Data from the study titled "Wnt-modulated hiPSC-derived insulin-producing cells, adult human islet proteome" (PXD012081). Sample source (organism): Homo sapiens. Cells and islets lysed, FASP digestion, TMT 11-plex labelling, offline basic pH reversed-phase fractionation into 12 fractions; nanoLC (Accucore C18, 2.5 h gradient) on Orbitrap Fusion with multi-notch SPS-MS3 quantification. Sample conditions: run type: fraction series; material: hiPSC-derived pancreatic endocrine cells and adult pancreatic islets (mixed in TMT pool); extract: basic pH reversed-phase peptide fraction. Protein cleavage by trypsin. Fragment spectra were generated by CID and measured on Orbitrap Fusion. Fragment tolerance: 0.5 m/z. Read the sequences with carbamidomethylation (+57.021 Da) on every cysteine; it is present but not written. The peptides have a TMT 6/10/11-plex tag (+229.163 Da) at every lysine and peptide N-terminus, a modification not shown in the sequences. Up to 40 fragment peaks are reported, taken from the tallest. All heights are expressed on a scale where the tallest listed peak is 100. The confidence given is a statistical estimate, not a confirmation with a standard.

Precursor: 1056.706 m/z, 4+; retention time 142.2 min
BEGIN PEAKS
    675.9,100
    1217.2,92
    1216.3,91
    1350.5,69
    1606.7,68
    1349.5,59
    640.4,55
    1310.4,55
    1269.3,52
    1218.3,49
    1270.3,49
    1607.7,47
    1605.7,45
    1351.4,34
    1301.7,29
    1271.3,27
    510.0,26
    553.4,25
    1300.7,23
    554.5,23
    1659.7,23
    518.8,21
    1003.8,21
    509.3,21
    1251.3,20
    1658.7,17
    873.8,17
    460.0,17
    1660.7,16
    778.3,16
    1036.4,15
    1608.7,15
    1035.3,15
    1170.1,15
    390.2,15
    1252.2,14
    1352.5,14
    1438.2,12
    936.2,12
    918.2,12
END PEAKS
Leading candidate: YCPQGTVADGAPSGTGDCPDPGEVPEYPPYYQEEAGY isolated at M+1
Posterior probability: 0.50
Alternatives: YCPQ[Deamidated]GTVADGAPSGTGDCPDPGEVPEYPPYYQEEAGY (0.05); other (0.45)
Deamidation and a 13C precursor both add about 1 Da.
Identified fragments (best match): 553.4: b_2 | 778.3: b_4 | 918.2: b_6-H2O | 936.2: b_6 | 1035.3: b_7 | 1216.3: y_10 | 1251.3: b_23-H2O 2+ | 1300.7: b_24-H2O 2+ | 1349.5: b_11 | 1605.7: y_13